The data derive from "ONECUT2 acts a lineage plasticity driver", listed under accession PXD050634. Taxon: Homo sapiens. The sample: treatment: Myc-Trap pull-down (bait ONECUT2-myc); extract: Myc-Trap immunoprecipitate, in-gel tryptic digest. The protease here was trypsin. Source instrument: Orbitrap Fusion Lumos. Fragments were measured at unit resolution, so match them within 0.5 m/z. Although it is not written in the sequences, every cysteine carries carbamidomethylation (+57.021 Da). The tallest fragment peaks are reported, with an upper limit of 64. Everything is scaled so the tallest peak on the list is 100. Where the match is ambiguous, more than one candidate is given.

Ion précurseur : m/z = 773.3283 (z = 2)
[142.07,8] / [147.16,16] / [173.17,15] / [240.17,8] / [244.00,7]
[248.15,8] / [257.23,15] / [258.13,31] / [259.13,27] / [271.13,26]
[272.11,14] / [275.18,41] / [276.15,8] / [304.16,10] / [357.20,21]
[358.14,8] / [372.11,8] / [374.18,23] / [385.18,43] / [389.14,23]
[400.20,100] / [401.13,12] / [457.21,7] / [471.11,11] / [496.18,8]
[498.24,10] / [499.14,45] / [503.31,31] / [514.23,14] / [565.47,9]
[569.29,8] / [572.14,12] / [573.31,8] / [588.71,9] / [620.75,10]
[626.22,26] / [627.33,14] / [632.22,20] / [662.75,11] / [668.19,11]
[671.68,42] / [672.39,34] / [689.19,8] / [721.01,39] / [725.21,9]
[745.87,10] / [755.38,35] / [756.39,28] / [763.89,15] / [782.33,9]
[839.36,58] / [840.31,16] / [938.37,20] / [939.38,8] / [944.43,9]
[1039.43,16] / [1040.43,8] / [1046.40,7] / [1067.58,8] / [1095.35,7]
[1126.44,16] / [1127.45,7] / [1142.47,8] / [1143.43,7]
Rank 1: DGSCSTVGGVGYGDSK
Reliability: secure, 99%
Elemental formula: C61H96N18O27S | Calculated monoisotopic mass: 1544.6413 Da | Organism: Homo sapiens | Stretches of unproven order: D1-C4, Y12-S15
Peak labels: y1 (147.16), y4-NH3 (389.14), y5 (569.29), y6 (626.22), y6 M+1 (627.33), b7-H2O (689.19), y7 (725.21), y8 (782.33), y9 (839.36), y9 M+1 (840.31), y10 (938.37), y10 M+1 (939.38), y11 (1039.43), y11 M+1 (1040.43), y12 (1126.44), y12 M+1 (1127.45)